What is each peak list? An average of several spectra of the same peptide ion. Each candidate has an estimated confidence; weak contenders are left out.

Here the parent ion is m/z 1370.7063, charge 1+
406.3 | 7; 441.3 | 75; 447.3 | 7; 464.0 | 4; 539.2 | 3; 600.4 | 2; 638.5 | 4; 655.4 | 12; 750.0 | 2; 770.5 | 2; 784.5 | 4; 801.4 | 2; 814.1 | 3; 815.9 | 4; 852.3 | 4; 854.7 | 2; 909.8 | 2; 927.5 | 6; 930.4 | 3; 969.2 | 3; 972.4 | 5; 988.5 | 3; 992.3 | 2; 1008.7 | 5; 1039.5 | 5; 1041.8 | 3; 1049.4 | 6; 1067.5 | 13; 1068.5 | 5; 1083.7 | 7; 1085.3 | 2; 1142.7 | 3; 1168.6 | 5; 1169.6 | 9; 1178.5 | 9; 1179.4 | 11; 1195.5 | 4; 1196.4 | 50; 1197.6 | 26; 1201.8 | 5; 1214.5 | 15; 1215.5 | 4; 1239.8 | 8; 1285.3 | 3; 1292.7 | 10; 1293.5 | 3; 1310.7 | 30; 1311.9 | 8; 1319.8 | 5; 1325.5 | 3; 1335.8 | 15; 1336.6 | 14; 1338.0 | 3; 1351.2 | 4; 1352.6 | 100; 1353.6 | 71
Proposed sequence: LGVLGFEVDHER
Confidence in the match: 99%
Modified residues: none | Intensity explained: 46%
Peak labels: 441.3 y3+; 655.4 y5+; 1067.5 b10+; 1068.5 b10+ iso1; 1178.5 b11-H2O+; 1196.4 b11+; 1197.6 b11+ iso1; 1352.6 precursor-H2O+

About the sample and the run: The sample was prepared from Escherichia coli. Peptides were fragmented with CID. Fragment m/z values are accurate only to about 0.5.